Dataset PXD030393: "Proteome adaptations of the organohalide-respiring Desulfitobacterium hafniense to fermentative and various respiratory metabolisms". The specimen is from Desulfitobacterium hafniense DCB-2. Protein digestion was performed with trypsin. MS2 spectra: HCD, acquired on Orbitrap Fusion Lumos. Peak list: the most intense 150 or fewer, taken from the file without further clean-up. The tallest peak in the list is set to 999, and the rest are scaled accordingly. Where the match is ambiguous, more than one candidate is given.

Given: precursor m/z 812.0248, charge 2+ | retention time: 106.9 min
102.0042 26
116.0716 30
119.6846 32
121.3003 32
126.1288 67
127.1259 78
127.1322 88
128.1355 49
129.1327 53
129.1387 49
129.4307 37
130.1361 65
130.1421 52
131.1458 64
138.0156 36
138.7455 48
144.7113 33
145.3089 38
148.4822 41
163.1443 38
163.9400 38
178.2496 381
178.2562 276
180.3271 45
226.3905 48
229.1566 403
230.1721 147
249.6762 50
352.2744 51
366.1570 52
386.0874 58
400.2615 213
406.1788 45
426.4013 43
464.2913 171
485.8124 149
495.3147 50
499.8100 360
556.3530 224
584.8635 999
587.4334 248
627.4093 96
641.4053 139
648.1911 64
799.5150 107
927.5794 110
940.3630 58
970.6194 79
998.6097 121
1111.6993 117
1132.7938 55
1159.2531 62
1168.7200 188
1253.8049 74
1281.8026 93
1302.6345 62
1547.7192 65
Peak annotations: 229.1566 -> y2+ +PI | 587.4334 -> b1+ +[TMT6plex]-K[TMT6plex] | 799.5150 -> b3+ +PD | 927.5794 -> b4+ +Q | 998.6097 -> b5+ +A | 499.8100 -> b5++ | 1111.6993 -> b6+ +I | 556.3530 -> b6++ | 1168.7200 -> b7+ +G | 584.8635 -> b7++ | 1281.8026 -> b8+ +I | 641.4053 -> b8++ | 970.6194 -> a5+ | 1253.8049 -> a8+ | 230.1721 -> intact tag | 126.1288 -> reporter | 127.1259 -> reporter | 127.1322 -> reporter | 128.1355 -> reporter | 129.1327 -> reporter | 129.1387 -> reporter | 130.1361 -> reporter | 130.1421 -> reporter | 131.1458 -> reporter
Rank 1: [TMT6plex]-K[TMT6plex]PDQAIGIIPI (confident, 99%)
Chemical formula: C70[13C]8H133N15[15N]2O19 | Backbone bonds with an ion: 8 of 10 | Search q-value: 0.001 | Protein match: DNA-directed RNA polymerase subunit alpha (rpoA, B8G1Z4) | Residues: 156-166 | Neutral mass: 1622.035 Da | Termini: one end was not made by the enzyme | Order taken from the database: P2-D3, P10-I11